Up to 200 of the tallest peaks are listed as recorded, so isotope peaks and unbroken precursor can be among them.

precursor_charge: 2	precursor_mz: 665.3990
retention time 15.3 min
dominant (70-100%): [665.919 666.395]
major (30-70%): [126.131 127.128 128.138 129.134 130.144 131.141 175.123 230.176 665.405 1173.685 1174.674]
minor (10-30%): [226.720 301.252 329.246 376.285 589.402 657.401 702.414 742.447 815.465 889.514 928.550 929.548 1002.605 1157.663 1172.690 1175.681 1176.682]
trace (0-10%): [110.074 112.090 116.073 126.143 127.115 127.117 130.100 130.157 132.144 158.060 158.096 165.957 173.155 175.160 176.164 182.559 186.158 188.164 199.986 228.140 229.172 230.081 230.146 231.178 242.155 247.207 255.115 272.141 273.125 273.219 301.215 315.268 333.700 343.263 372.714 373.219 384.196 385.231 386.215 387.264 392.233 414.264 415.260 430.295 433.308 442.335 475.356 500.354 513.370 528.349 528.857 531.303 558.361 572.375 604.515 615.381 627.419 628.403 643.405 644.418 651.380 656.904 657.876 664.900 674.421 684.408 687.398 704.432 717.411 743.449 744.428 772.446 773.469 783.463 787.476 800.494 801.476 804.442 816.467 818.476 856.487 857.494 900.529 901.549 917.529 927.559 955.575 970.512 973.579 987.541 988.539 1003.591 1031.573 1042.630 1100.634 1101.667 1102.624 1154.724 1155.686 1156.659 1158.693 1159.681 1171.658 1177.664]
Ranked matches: {"(+229.16)-LSQEGAIINR": "99%"}
Mods: a TMT 6/10/11-plex tag on the N-terminus | Molecular formula: C54[13C]4H101N16[15N]O18 | Calculated mass: 1328.7615 Da | Error: +16.5 ppm | Cleavages seen: 8 of 9 | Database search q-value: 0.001 | Residues the ladder does not order: I8-N9
Annotation: y1 at 175.123, y6 at 643.405, y7 at 772.446, y9 at 987.541, b1 at 343.263, b2 at 430.295, b3 at 558.361, b4 at 687.398, b5 at 744.428, b6 at 815.465, b7 at 928.550, b9 at 1155.686, y1-NH3 at 158.096, y2-NH3 at 272.141, y3-NH3 at 385.231, y9-NH3 at 970.512, a1 at 315.268, a6 at 787.476, parent++ at 665.405, Imm-R-NH3 at 112.090, whole tag at 230.176, reporter at 126.131, reporter at 127.128, reporter at 128.138, reporter at 129.134, reporter at 130.144, reporter at 131.141, reporter isotope at 132.144, whole tag isotope at 231.178, y6 isotope at 644.418, b6 isotope at 816.467, b7 isotope at 929.548, y9 isotope at 988.539

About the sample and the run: Derived from Arabidopsis thaliana. Proteins were proteolysed with trypsin. Mass spectrometer Q Exactive, fragmentation HCD.